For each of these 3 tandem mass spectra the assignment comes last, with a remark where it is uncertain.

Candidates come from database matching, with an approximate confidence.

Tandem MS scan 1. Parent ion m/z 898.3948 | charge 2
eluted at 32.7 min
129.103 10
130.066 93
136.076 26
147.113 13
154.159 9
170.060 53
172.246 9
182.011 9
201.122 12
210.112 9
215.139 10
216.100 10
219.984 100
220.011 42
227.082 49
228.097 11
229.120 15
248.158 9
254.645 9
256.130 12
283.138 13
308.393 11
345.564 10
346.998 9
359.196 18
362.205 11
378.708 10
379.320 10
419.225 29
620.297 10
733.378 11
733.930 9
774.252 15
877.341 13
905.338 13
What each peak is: none made
Possible identities: unassigned

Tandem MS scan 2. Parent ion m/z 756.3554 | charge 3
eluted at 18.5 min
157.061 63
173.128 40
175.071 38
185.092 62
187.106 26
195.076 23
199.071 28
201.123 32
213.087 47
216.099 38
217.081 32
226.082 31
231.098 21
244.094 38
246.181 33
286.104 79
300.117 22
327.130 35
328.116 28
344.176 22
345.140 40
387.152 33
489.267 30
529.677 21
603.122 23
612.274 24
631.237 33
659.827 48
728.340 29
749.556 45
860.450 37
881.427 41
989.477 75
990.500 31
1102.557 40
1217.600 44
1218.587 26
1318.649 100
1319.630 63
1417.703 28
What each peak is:
* 246.181 = y2
* 489.267 = y4
* 860.450 = y7
* 1217.600 = y10
* 1318.649 = y11
* 659.827 = y11^2
* 1417.703 = y12
* 881.427 = y15^2
* 175.071 = b2
* 157.061 = b2-18
* 286.104 = b3-18
* 387.152 = b4-18
* 173.128 = internal-TV-28
* 199.071 = internal-SE-18
* 201.123 = internal-TV
* 213.087 = internal-ET-18
* 216.099 = internal-TN
* 217.081 = internal-SE
* 226.082 = internal-NE-18
* 231.098 = internal-ET
* 244.094 = internal-NE
* 327.130 = internal-TNE-18
* 345.140 = internal-TNE
Possible identities:
1. SSETTNETVTDIEENKNEVK 0.99
Elemental formula: C91H151N25O42
Mass error: -0.2 ppm
Intensity explained: 62%
Bonds covered: 8 of 19
Taxon: Plasmodium falciparum

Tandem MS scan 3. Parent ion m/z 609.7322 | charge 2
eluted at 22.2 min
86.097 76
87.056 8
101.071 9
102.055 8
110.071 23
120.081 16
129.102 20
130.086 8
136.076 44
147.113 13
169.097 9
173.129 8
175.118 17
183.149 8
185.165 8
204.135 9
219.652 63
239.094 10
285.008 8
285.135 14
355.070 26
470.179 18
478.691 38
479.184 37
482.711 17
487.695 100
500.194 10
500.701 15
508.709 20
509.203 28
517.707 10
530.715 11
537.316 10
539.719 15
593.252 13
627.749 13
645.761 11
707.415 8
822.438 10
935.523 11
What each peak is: none made
Possible identities: unassigned

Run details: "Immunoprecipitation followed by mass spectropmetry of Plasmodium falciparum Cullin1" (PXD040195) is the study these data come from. The biological source of the sample is Plasmodium falciparum 3D7. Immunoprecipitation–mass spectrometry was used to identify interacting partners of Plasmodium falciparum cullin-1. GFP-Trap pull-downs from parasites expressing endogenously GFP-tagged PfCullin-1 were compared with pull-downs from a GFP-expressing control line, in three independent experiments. Sample conditions: material: parasite lysate (asexual erythrocytic stages); genotype: PfCullin-1 GFP knock-in; treatment: GFP-Trap immunoprecipitation; time: asynchronous culture; medium: RPMI 1640-albumax with human erythrocytes; extract: GFP-Trap eluate, in-gel tryptic digest. Proteins were proteolysed with trypsin. Fragmentation: HCD; instrument: Q Exactive HF.